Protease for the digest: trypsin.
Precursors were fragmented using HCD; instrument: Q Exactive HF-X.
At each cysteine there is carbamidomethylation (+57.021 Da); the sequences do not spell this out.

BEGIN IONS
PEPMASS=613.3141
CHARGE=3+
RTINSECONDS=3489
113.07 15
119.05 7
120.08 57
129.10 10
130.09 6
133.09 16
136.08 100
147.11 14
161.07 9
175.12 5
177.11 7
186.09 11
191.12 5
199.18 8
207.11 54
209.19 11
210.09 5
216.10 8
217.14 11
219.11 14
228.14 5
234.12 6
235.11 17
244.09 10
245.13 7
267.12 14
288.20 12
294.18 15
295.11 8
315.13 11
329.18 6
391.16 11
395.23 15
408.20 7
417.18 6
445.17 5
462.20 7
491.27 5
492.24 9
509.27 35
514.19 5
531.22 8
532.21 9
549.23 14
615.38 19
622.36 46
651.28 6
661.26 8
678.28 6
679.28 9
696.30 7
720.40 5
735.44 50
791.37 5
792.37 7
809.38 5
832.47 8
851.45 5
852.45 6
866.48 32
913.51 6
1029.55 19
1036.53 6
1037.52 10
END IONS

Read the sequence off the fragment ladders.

Precursor: m/z 613.3141; charge: 3+; neutral mass: 1836.920 Da.

For the y series, read from the C-terminus and start from water plus a proton (19.018):
y1 147.11: +128.09 = K
y2 294.18: +147.07 = F
y3 395.23: +101.05 = T
y4 509.27: +114.04 = N
y5 622.36: +113.09 = L/I
y6 735.44: +113.08 = L/I
y7 866.48: +131.04 = M
y8 1029.55: +163.07 = Y
Subtract the last y ion from the whole peptide (MH+): 808.38 = unidentified residues

Reading the b ions from the N-terminus, with a proton (1.007) as the start:
b2 235.11: +234.10 = a gap that may be A + Y, or F + S, or H + P (this step gives no order)
b(n) 549.23: +314.12 = a gap that may be Q + W (this step gives no order)
b(n) 696.30: +147.07 = F
b(n) 809.38: +113.08 = L/I

From these steps alone: <234.10><314.12>FLYMLLNTFK. Leu and Ile weigh the same, so both are written L.

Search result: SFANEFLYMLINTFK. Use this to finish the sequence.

The gap of 234.10 is SF, calculated 234.100.
The gap of 314.12 is ANE, calculated 314.123.
The peptide's calculated mass is 1836.912 Da.

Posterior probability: 0.99
Fragment assignments:
imm. F: 120.08
y1-H2O: 129.10
y1-NH3: 130.09
imm. Y: 136.08
y1: 147.11
int(AN): 186.09
int(FA-CO): 191.12
a2: 207.11
int(NT): 216.10
int(ML-CO): 217.14
int(FA): 219.11
int(IN): 228.14
b2: 235.11
int(NE): 244.09
int(ML): 245.13
int(YM-CO): 267.12
y2: 294.18
int(YM): 295.11
int(ANE): 315.13
int(INT): 329.18
int(NEF): 391.16
y3: 395.23
int(LYM): 408.20
int(FANE): 462.20
y4-H2O: 491.27
y4-NH3: 492.24
y4: 509.27
b5-H2O: 531.22
b5-NH3: 532.21
b5: 549.23
y5: 622.36
b6-NH3: 679.28
b6: 696.30
y6: 735.44
b7-H2O: 791.37
b7: 809.38
y7: 866.48
y8: 1029.55